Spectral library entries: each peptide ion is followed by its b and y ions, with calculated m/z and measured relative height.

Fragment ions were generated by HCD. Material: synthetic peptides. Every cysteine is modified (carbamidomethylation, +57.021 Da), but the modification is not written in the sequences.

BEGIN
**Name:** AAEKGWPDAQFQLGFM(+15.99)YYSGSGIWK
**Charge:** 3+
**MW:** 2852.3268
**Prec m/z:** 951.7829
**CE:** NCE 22
# m/z,intensité,attribution
147.113,13,y1
333.192,47,y2
503.298,11,y4
527.751,17,b10^2
601.285,22,b11^2
604.276,19,y10^2
643.320,100,b6
647.351,27,y6
665.315,40,b12^2
677.810,19,y11^2
706.321,15,y12^2
721.857,34,b13^2
734.383,51,y7
750.367,12,b14^2
762.863,39,y13^2
823.902,12,b15^2
826.893,15,y14^2
897.446,67,y8
900.427,14,y15^2
926.437,25,b9
1054.495,39,b10
1060.510,48,y9
1106.014,30,y19^2
1201.564,16,b11
1207.545,28,y10
1329.622,17,b12
1354.614,21,y11
1411.635,65,y12
1442.706,10,b13
1524.719,24,y13
END

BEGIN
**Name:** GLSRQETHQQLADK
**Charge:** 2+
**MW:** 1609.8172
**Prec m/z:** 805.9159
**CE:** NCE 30
# m/z,intensité,attribution
147.113,5,y1
262.140,13,y2
333.177,20,y3
446.261,22,y4
519.260,22,b9^2
574.320,12,y5
583.289,64,b10^2
639.831,40,b11^2
671.347,14,b6
675.350,39,b12^2
702.378,5,y6
732.863,100,b13^2
772.395,7,b7
909.454,31,b8
940.485,4,y8
1037.512,24,b9
1165.571,15,b10
1278.655,6,b11
1464.719,5,b13
END

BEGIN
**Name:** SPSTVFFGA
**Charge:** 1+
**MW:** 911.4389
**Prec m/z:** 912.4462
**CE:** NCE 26
# m/z,intensité,attribution
185.092,14,b2
272.124,7,b3
294.145,17,y3
373.172,38,b4
441.213,19,y4
472.240,100,b5
540.282,5,y5
619.309,88,b6
641.329,5,y6
766.377,50,b7
823.398,16,b8
825.414,4,y8
END

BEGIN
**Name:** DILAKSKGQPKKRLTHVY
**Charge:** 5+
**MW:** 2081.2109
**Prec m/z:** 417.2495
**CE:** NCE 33
# m/z,intensité,attribution
182.081,100,y1
229.118,30,b2
281.150,33,y2
342.202,2,b3
381.233,4,y9^3
418.208,3,y3
442.926,2,y11^3
485.625,6,y12^3
514.635,29,y13^3
522.819,2,y8^2
557.334,37,y14^3
571.346,26,y9^2
581.013,44,y15^3
601.363,6,b16^3
618.707,3,y16^3
663.886,19,y11^2
727.933,8,y12^2
771.449,31,y13^2
916.536,3,y7
1141.684,5,y9
END

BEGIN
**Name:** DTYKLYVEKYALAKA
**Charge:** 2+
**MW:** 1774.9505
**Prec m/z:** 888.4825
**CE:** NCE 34
# m/z,intensité,attribution
217.082,30,b2
218.150,100,y2
289.187,41,y3
380.145,19,b3
402.271,19,y4
473.308,19,y5
508.240,25,b4
570.800,3,b9^2
621.324,93,b5
636.372,18,y6
652.332,8,b10^2
687.851,9,b11^2
698.914,15,y12^2
744.393,4,b12^2
764.466,19,y7
780.445,8,y13^2
784.388,32,b6
843.959,12,b14^2
883.456,19,b7
893.509,23,y8
992.578,20,y9
1012.499,12,b8
1140.594,5,b9
1155.641,45,y10
1268.725,24,y11
1303.657,5,b10
1374.694,9,b11
1396.820,4,y12
1487.778,5,b12
END

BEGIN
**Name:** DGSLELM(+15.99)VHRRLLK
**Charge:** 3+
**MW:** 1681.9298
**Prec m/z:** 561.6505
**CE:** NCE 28
# m/z,intensité,attribution
147.113,7,y1
173.056,16,b2
260.088,22,b3
373.172,2,b4
411.775,1,y6^2
461.309,2,y7^2
502.214,1,b5
534.827,9,y8^2
591.369,39,y9^2
655.890,100,y10^2
712.432,64,y11^2
755.948,38,y12^2
768.919,1,b13^2
784.459,8,y13^2
END

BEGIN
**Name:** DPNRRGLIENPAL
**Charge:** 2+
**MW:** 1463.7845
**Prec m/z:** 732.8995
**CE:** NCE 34
# m/z,intensité,attribution
132.102,1,y1
203.139,1,y2
213.087,1,b2
300.192,6,y3
327.130,1,b3
348.680,1,b6^2
405.222,1,b7^2
414.235,1,y4
461.764,1,b8^2
483.231,1,b4
526.286,5,b9^2
543.277,1,y5
569.838,1,y10^2
583.307,2,b10^2
626.860,1,y11^2
631.834,1,b11^2
639.332,1,b5
675.386,100,y12^2
809.438,1,b7
826.467,1,y8
982.568,1,y9
1051.564,1,b9
1165.607,1,b10
END

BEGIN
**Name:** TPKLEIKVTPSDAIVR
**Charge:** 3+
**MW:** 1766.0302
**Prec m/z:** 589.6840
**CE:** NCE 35
# m/z,intensité,attribution
175.119,14,y1
199.108,11,b2
274.187,4,y2
327.203,8,b3
379.214,50,y7^2
387.271,5,y3
405.758,6,b7^2
429.738,11,y8^2
440.287,9,b4
455.292,13,b8^2
458.309,30,y4
505.816,7,b9^2
543.319,7,y10^2
554.342,1,b10^2
569.329,17,b5
573.336,13,y5
599.861,3,y11^2
660.367,28,y6
664.383,5,y12^2
682.413,23,b6
690.890,1,b13^2
720.925,7,y13^2
747.432,1,b14^2
757.420,100,y7
784.972,8,y14^2
810.508,6,b7
833.499,1,y15^2
858.468,34,y8
909.577,4,b8
957.536,18,y9
1010.624,2,b9
1085.631,4,y10
1198.715,1,y11
1327.758,1,y12
END

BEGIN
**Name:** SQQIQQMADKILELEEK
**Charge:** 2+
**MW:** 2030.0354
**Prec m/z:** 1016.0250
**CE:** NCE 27
# m/z,intensité,attribution
147.113,18,y1
216.098,40,b2
276.155,67,y2
344.156,100,b3
405.198,43,y3
457.241,64,b4
518.282,65,y4
585.299,28,b5
647.325,48,y5
713.358,27,b6
757.388,26,b13^2
760.409,49,y6
787.908,11,y13^2
813.930,9,b14^2
844.450,51,y14^2
873.493,31,y7
878.451,22,b15^2
908.480,79,y15^2
915.435,18,b8
942.972,7,b16^2
1001.588,72,y8
1030.462,33,b9
1116.615,23,y9
1187.652,40,y10
1271.641,32,b11
1318.692,44,y11
1384.725,32,b12
1446.751,33,y12
1513.768,23,b13
1574.809,32,y13
1626.852,10,b14
END

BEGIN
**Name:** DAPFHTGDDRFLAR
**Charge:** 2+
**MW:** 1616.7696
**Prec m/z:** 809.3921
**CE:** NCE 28
# m/z,intensité,attribution
175.119,6,y1
246.156,1,y2
284.124,1,b3
506.309,2,y4
568.251,2,b5
594.299,3,y10^2
662.410,8,y5
667.834,1,y11^2
669.299,1,b6
686.818,1,b12^2
716.360,13,y12^2
722.336,1,b13^2
726.321,1,b7
751.879,100,y13^2
777.437,11,y6
841.348,8,b8
949.485,1,y8
956.374,4,b9
1050.533,1,y9
1112.476,1,b10
1443.665,4,b13
END

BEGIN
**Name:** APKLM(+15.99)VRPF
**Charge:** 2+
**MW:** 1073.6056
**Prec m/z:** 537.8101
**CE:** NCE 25
# m/z,intensité,attribution
166.086,11,y1
169.097,14,b2
263.139,15,y2
297.192,14,b3
406.744,7,b7^2
410.276,13,b4
419.240,4,y3
453.765,87,y7^2
502.292,100,y8^2
518.309,9,y4
557.312,4,b5
656.380,3,b6
665.344,23,y5
778.428,42,y6
812.481,11,b7
906.523,26,y7
1003.576,3,y8
END